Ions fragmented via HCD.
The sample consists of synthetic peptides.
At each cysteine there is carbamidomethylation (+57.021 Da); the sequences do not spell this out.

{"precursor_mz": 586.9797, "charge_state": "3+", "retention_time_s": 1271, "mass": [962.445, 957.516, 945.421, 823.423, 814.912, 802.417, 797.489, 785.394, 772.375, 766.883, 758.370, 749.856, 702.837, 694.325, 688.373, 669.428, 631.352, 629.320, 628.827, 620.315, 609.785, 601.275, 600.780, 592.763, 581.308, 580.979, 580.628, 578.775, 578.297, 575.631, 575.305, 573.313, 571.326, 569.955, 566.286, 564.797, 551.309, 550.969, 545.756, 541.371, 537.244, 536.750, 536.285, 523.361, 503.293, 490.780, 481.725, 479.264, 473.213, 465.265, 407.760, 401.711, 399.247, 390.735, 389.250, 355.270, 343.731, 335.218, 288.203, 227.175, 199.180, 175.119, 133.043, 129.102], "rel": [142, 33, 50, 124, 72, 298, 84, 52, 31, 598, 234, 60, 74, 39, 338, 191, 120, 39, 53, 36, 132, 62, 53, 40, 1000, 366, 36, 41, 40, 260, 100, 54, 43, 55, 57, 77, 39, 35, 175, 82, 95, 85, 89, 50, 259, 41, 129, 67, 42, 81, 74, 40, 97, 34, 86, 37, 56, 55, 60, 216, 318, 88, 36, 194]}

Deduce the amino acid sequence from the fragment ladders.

The precursor at m/z 586.9797, charge 3+, has a neutral mass of 1757.917 Da.

y series, C-terminal residue first, counted from water plus a proton (19.018):
y1 175.119: +156.101 = R
y2 288.203: +113.084 = L/I
y3 389.250: +101.047 = T
y4 503.293: +114.043 = N
y5 631.352: +128.059 = Q
y6 688.373: +57.021 = G
y7 802.417: +114.044 = N
y8 962.445: +160.028 = C(+57.02)
From the last y ion up to MH+: 796.48 = a gap, left open

b series from the N-terminal end, starting value H+ (1.007):
b2 227.175: +226.168 = a gap consistent with L/I + L/I
b3 355.270: +128.095 = K
b5 541.371: +186.101 = perhaps S + V (order unknown)
b6 669.428: +128.057 = Q
b7 797.489: +128.061 = Q
b8 957.516: +160.027 = C(+57.02)

These singly charged ions give only part of the sequence: [226.168 Da]K[186.101 Da]QQCNGQNTLR. Leu and Ile weigh the same, so both are written L.

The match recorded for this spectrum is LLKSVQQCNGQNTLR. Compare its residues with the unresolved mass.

The gap of 226.168 is LL, calculated 226.168.
The gap of 186.101 is SV, calculated 186.100.
The peptide's calculated mass is 1757.921 Da.

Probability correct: 99%
Annotated peaks: 133.043 (Imm-C(cam)), 175.119 (y1), 199.180 (a2), 227.175 (b2), 288.203 (y2), 335.218 (b6 2+), 355.270 (b3), 389.250 (y3), 390.735 (b7-NH3 2+), 399.247 (b7 2+), 401.711 (y7 2+), 473.213 (y8-NH3 2+), 479.264 (b8 2+), 481.725 (y8 2+), 503.293 (y4), 523.361 (b5-H2O), 536.285 (b9 2+), 536.750 (y9-H2O 2+), 537.244 (y9-NH3 2+), 541.371 (b5), 545.756 (y9 2+), 564.797 (b10 2+), 580.979 (parent-H2O 3+), 581.308 (parent-NH3 3+), 600.780 (y10-H2O 2+), 601.275 (y10-NH3 2+), 609.785 (y10 2+), 620.315 (b11-NH3 2+), 628.827 (b11 2+), 631.352 (y5), 669.428 (b6), 688.373 (y6), 694.325 (y12-NH3 2+), 702.837 (y12 2+), 758.370 (y13-NH3 2+), 766.883 (y13 2+), 785.394 (y7-NH3), 797.489 (b7), 802.417 (y7), 814.912 (y14-NH3 2+), 823.423 (y14 2+), 945.421 (y8-NH3), 957.516 (b8), 962.445 (y8)